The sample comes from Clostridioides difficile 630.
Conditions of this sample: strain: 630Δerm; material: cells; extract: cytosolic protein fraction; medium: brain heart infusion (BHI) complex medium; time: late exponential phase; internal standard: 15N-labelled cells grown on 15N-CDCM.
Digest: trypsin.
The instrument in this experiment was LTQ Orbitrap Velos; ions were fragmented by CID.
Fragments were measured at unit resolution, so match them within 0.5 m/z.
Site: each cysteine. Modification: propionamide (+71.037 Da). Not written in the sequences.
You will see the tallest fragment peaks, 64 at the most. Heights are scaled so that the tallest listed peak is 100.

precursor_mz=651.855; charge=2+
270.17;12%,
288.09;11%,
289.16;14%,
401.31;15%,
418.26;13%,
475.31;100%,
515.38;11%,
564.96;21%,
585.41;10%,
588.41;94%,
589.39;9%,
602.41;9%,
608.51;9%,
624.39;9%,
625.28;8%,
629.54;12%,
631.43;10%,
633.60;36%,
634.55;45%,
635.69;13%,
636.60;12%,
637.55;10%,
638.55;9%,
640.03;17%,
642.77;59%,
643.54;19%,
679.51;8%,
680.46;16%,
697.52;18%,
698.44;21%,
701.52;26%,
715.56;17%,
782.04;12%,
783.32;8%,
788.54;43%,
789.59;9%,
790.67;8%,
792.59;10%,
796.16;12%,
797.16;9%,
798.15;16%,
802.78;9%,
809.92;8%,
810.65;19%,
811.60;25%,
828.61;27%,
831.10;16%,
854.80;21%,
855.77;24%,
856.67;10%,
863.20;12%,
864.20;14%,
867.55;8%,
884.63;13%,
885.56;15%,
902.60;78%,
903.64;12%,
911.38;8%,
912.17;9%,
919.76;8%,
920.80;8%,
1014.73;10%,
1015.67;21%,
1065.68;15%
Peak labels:
y2 +NR	289.16
y3 +E	418.26
y4 +G	475.31
y5 +L	588.41
y6 +I	701.52
y7 +S	788.54
y8 +N	902.60
y9 +L	1015.67
y10^2 +L	564.96
y11^2 +S	608.51
b4	401.31
b5 +N	515.38
b6 +S	602.41
b7 +I	715.56
b8 +L	828.61
b9 +G	885.56
b10 +E	1014.73
b3-18	270.17
b6-17	585.41
b7-18	697.52
b7-17	698.44
b8-18	810.65
b8-17	811.60
b9-18	867.55
prec-18^2	642.77
y5 isotope	589.39
y7 isotope	789.59
y8 isotope	903.64
Ranked matches: {"SSLLNSILGENR": "confident, 99%"}
PTMs: none | Bonds covered: 10 of 11 | Protein: tRNA modification GTPase MnmE (mnmE, Q181S7) | Position in protein: 235-246 | Protein's organism: Clostridioides difficile | Precursor neutral mass: 1301.695 Da